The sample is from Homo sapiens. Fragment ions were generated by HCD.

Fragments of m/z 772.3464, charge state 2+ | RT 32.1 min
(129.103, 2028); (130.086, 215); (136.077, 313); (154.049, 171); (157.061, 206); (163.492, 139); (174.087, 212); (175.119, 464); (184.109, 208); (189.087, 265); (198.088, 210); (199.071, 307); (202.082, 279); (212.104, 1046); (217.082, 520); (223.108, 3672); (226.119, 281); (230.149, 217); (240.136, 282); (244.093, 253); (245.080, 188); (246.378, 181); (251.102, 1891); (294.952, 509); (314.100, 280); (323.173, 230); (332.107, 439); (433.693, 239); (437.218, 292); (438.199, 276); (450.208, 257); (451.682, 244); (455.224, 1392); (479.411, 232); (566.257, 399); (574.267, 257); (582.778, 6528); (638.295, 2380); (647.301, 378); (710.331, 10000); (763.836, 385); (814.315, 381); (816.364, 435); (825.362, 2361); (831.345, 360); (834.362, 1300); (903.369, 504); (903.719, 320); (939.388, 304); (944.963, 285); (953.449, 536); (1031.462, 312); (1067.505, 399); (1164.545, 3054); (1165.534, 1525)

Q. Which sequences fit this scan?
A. SYEPNKDPYGSMR (confidence 99%)

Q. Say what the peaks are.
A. {"y6": 710.331, "y10(2+)": 582.778, "a2": 223.108, "y10": 1164.545, "y11-H2O(2+)": 638.295, "y7": 825.362, "b2": 251.102, "internal PNKD": 455.224, "b7": 834.362, "internal PN": 212.104, "y8": 953.449, "y1": 175.119, "b7-H2O": 816.364, "y9": 1067.505, "p-NH3(2+)": 763.836, "y11(2+)": 647.301, "imm. Y": 136.077, "y4": 450.208, "y10-NH3(2+)": 574.267, "internal PN-CO": 184.109}